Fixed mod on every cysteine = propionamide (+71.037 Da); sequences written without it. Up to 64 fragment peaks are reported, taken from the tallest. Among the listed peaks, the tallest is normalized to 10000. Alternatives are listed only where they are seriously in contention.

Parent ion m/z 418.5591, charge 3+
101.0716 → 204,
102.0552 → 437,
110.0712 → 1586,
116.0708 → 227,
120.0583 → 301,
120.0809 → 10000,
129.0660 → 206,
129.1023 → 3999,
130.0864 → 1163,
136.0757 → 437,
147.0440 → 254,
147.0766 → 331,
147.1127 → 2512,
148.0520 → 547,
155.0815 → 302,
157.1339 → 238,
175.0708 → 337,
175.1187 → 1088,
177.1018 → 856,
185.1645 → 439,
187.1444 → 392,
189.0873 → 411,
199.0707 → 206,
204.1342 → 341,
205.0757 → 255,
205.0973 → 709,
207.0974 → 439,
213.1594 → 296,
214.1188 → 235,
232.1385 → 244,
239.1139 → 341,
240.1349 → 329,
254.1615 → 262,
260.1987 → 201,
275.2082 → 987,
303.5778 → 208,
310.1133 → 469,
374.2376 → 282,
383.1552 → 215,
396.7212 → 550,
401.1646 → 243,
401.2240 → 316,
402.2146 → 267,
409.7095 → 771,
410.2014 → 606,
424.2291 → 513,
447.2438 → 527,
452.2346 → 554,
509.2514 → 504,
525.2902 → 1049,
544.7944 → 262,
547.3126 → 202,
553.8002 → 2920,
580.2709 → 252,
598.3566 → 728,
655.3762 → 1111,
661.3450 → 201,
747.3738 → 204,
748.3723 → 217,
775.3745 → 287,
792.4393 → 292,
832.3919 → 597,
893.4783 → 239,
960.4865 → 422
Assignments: y1 +K at 147.11 | y2 +K at 275.21 | y5 +PPE at 598.36 | y6 +G at 655.38 | y7 +H at 792.44 | y7^2+ at 396.72 | y8 +T at 893.48 | y8^2+ at 447.24 | y10^2+ +GV at 525.29 | y11^2+ +G at 553.80 | b2 +FG at 205.10 | y1-H2O at 129.10 | y1-NH3 at 130.09 | y11-H2O^2+ at 544.79 | a2 at 177.10 | internal GP at 155.08 | internal GGV at 214.12 | internal TH at 239.11 | immonium E at 102.06 | immonium H at 110.07 | immonium F at 120.08
Putative peptide: FGGVTHGPPEKK
Confidence: almost certain
Runners-up: none close
Modified residues: none; Calculated monoisotopic mass: 1252.6564 Da; Matched intensity: 67%; Bond coverage: 8 of 11; Neutral mass: 1252.655 Da; Order not fixed by the main ion series: G3-V4, P8-E10

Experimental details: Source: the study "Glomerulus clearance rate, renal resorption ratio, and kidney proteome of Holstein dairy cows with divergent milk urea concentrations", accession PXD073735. Sample species: Bos taurus. Peptides were generated by digestion with trypsin. MS used: Q Exactive HF.